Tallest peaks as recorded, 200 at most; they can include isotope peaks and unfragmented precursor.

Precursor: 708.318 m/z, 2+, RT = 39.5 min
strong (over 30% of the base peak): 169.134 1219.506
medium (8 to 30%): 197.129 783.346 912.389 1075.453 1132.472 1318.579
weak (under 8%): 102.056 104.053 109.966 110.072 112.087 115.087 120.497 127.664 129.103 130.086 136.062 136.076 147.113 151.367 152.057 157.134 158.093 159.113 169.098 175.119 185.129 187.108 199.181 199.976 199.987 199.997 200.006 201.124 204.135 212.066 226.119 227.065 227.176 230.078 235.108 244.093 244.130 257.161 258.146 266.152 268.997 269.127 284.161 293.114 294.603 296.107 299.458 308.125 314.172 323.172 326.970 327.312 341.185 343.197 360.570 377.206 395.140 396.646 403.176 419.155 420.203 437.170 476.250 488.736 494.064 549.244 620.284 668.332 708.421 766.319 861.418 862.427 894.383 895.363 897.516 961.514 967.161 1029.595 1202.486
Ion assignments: 102.056 = imm E, 104.053 = imm M, 112.087 = imm R-NH3, 136.076 = imm Y, 158.093 = y1-NH3, 159.113 = int(VS-CO), 169.098 = int(VS-H2O), 169.134 = a2, 175.119 = y1, 187.108 = int(VS), 197.129 = b2, 226.119 = int(VSG-H2O), 235.108 = int(YA), 244.093 = int(EN), 244.130 = int(VSG), 266.152 = b3-H2O, 284.161 = b3, 293.114 = int(YE), 308.125 = int(SGY), 323.172 = b4-H2O, 341.185 = b4, 403.176 = y3-NH3, 420.203 = y3, 437.170 = int(SGYE), 549.244 = y4, 620.284 = y5, 766.319 = y6-NH3, 783.346 = y6, 894.383 = y7-H2O, 895.363 = y7-NH3, 912.389 = y7, 1075.453 = y8, 1132.472 = y9, 1202.486 = y10-NH3, 1219.506 = y10, 1318.579 = y11
Peptide call: PVSGYEYAENMR, probability 0.99
Modifications: none; Elemental formula: C61H90N16O21S; Matched intensity: 81%; Bonds covered: 10 of 11; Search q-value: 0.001; Observed mass: 1414.621 Da

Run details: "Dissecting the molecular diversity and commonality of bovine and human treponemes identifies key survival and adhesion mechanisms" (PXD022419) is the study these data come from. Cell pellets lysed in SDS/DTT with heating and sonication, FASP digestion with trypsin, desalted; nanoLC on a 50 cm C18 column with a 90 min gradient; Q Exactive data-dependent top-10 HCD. Conditions of this sample: organism: Treponema phagedenis; material: cell pellet. Peptides were generated by digestion with trypsin. MS used: Q Exactive.